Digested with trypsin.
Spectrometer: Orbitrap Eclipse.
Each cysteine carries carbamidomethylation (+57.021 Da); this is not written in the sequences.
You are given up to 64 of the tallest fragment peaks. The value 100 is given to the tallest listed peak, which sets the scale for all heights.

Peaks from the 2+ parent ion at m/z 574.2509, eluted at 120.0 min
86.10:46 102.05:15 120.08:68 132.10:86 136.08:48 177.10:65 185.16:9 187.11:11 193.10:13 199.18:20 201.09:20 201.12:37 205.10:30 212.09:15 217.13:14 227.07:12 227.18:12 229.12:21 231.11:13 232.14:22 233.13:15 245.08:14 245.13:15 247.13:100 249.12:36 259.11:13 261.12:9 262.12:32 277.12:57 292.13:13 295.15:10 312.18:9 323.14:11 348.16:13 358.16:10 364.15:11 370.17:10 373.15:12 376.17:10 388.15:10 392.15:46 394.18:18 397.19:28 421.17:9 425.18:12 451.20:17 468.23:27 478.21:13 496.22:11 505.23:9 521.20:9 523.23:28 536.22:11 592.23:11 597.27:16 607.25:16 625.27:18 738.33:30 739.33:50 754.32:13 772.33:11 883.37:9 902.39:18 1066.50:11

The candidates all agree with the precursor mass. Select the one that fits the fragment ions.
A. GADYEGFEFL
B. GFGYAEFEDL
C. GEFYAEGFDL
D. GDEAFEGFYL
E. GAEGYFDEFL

B.

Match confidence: 99%
Peak annotations:
132.10,y_1
247.13,y_2
376.17,y_3
523.23,y_4
205.10,b_2
262.12,b_3
425.18,b_4
496.22,b_5
625.27,b_6
772.33,b_7
229.12,y_2-H2O
358.16,y_3-H2O
505.23,y_4-H2O
478.21,b_5-H2O
607.25,b_6-H2O
754.32,b_7-H2O
883.37,b_8-H2O
177.10,a_2
397.19,a_4
468.23,a_5
597.27,a_6
201.09,internal-AE
227.07,internal-ED-H2O
245.08,internal-ED
249.12,internal-EF-CO
259.11,internal-EF-H2O
277.12,internal-EF
292.13,internal-GYA
348.16,internal-AEF
364.15,internal-YAE
392.15,internal-FED
421.17,internal-GYAE
86.10,Imm-L/I
102.05,Imm-E
120.08,Imm-F
136.08,Imm-Y